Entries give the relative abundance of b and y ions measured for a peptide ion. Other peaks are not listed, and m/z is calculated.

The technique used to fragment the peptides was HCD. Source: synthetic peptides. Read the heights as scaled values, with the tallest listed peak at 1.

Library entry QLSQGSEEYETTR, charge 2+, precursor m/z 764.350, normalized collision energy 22
(1071.459, 1.00) = y9
(1286.550, 0.90) = y11
(242.150, 0.59) = b2
(643.778, 0.46) = y11 2+
(669.320, 0.34) = y5
(927.405, 0.34) = y7
(377.214, 0.33) = y3
(506.257, 0.31) = y4
(798.363, 0.30) = y6
(1014.437, 0.29) = y8
(600.262, 0.28) = y10 2+
(329.182, 0.22) = b3
(1199.517, 0.22) = y10
(276.167, 0.12) = y2
(457.241, 0.12) = b4
(700.320, 0.11) = y12 2+
(175.119, 0.09) = y1
(514.262, 0.05) = b5
(859.379, 0.05) = b8
(730.337, 0.04) = b7
(1151.485, 0.04) = b10
(601.294, 0.03) = b6
(1399.634, 0.02) = y12

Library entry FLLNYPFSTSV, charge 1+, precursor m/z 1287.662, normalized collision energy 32
(637.319, 1.00) = y6
(261.160, 0.52) = b2
(800.383, 0.28) = y7
(651.350, 0.25) = b5
(374.244, 0.20) = b3
(488.287, 0.20) = b4
(205.118, 0.18) = y2
(393.198, 0.10) = y4
(306.166, 0.05) = y3
(540.266, 0.03) = y5
(748.403, 0.03) = b6

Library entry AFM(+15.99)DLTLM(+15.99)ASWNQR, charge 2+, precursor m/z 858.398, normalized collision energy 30
(1122.536, 1.00) = y9
(761.369, 0.75) = y6
(690.332, 0.71) = y5
(908.404, 0.71) = y7
(1021.488, 0.68) = y8
(481.175, 0.57) = b4
(417.220, 0.36) = y3
(603.300, 0.32) = y4
(1350.647, 0.32) = y11
(175.119, 0.25) = y1
(219.113, 0.21) = b2
(303.178, 0.18) = y2
(366.148, 0.18) = b3
(1235.620, 0.18) = y10
(695.307, 0.14) = b6
(594.259, 0.11) = b5
(808.391, 0.11) = b7
(749.345, 0.04) = y12 2+

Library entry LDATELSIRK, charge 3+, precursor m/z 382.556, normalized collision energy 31
(503.330, 1.00) = y4
(616.414, 0.91) = y5
(745.457, 0.57) = y6
(423.756, 0.45) = y7 2+
(516.788, 0.35) = y9 2+
(846.504, 0.28) = y7
(459.274, 0.25) = y8 2+
(229.118, 0.23) = b2
(416.298, 0.21) = y3
(147.113, 0.13) = y1
(303.214, 0.11) = y2
(308.711, 0.10) = y5 2+
(373.232, 0.09) = y6 2+
(252.169, 0.04) = y4 2+
(300.155, 0.04) = b3
(401.203, 0.02) = b4
(530.246, 0.01) = b5

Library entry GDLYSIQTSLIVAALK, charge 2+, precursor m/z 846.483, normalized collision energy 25
(1043.646, 1.00) = y10
(1243.762, 0.67) = y12
(915.587, 0.56) = y9
(286.140, 0.38) = b3
(1156.730, 0.35) = y11
(814.540, 0.27) = y8
(536.235, 0.20) = b5
(703.916, 0.20) = y13 2+
(402.271, 0.17) = y4
(649.319, 0.15) = b6
(449.203, 0.14) = b4
(501.340, 0.12) = y5
(614.424, 0.10) = y6
(1406.825, 0.10) = y13
(727.508, 0.09) = y7
(331.234, 0.08) = y3
(777.378, 0.08) = b7
(878.425, 0.07) = b8
(147.113, 0.06) = y1
(260.197, 0.05) = y2
(1191.626, 0.04) = b11
(578.869, 0.03) = y11 2+
(760.458, 0.03) = y14 2+
(1078.542, 0.02) = b10
(1290.694, 0.02) = b12
(1432.768, 0.02) = b14
(1361.731, 0.01) = b13

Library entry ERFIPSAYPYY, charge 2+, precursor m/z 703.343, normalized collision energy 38
(801.425, 1.00) = b7
(964.489, 0.86) = b8
(345.145, 0.64) = y2
(442.197, 0.47) = y3
(546.303, 0.24) = b4
(182.081, 0.20) = y1
(433.219, 0.16) = b3
(730.388, 0.16) = b6
(286.151, 0.15) = b2
(401.216, 0.04) = b7 2+
(605.261, 0.03) = y4
(1224.605, 0.03) = b10
(322.182, 0.01) = b5 2+
(643.356, 0.01) = b5

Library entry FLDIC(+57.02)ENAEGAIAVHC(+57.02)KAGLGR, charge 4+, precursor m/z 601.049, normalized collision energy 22
(655.362, 1.00) = y13 2+
(714.346, 0.80) = y20 3+
(638.309, 0.67) = y18 3+
(719.883, 0.46) = y14 2+
(591.332, 0.31) = y11 2+
(261.160, 0.29) = b2
(534.790, 0.27) = y10 2+
(676.003, 0.22) = y19 3+
(755.401, 0.21) = y15 2+
(376.187, 0.19) = b3
(956.959, 0.17) = y18 2+
(626.851, 0.14) = y12 2+
(437.243, 0.12) = y13 3+
(752.040, 0.12) = y21 3+
(812.423, 0.12) = y16 2+
(876.944, 0.12) = y17 2+
(892.387, 0.10) = b7
(489.271, 0.09) = b4
(963.424, 0.09) = b8
(499.272, 0.07) = y9 2+
(649.301, 0.07) = b5
(778.344, 0.07) = b6
(449.737, 0.06) = y8 2+
(503.937, 0.06) = y15 3+
(394.557, 0.05) = y11 3+
(541.951, 0.05) = y16 3+
(381.208, 0.03) = y7 2+
(480.258, 0.03) = y14 3+
(584.965, 0.03) = y17 3+
(1013.501, 0.03) = y19 2+
(1149.488, 0.03) = b10
(1220.525, 0.03) = b11
(356.863, 0.02) = y10 3+
(418.236, 0.02) = y12 3+
(820.891, 0.02) = b15 2+
(898.468, 0.02) = y8
(473.283, 0.01) = y5
(1092.467, 0.01) = b9

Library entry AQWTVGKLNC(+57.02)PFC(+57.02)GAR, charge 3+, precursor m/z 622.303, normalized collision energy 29
(833.403, 1.00) = y14 2+
(200.103, 0.77) = b2
(707.329, 0.56) = y6
(740.363, 0.54) = y13 2+
(640.305, 0.50) = y11 2+
(689.840, 0.41) = y12 2+
(981.403, 0.30) = y8
(1094.487, 0.26) = y9
(867.360, 0.18) = y7
(463.208, 0.11) = y4
(1279.603, 0.11) = y11
(354.168, 0.10) = y6 2+
(611.795, 0.10) = y10 2+
(175.119, 0.09) = y1
(303.178, 0.08) = y3
(386.182, 0.07) = b3
(610.277, 0.07) = y5
(487.230, 0.04) = b4
(434.184, 0.03) = y7 2+
(1222.582, 0.03) = y10
(1378.672, 0.03) = y12
(586.298, 0.02) = b5
(998.542, 0.02) = b9
(246.156, 0.01) = y2
(579.790, 0.01) = b10 2+
(771.415, 0.01) = b7

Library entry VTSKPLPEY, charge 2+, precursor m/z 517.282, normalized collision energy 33
(408.177, 1.00) = y3
(182.081, 0.60) = y1
(833.440, 0.44) = y7
(618.313, 0.39) = y5
(201.123, 0.34) = b2
(934.488, 0.33) = y8
(626.387, 0.32) = b6
(852.483, 0.18) = b8
(746.408, 0.09) = y6
(513.303, 0.06) = b5
(416.250, 0.05) = b4
(521.261, 0.05) = y4
(311.124, 0.04) = y2
(362.224, 0.04) = b7 2+
(723.440, 0.02) = b7
(313.697, 0.01) = b6 2+
(426.745, 0.01) = b8 2+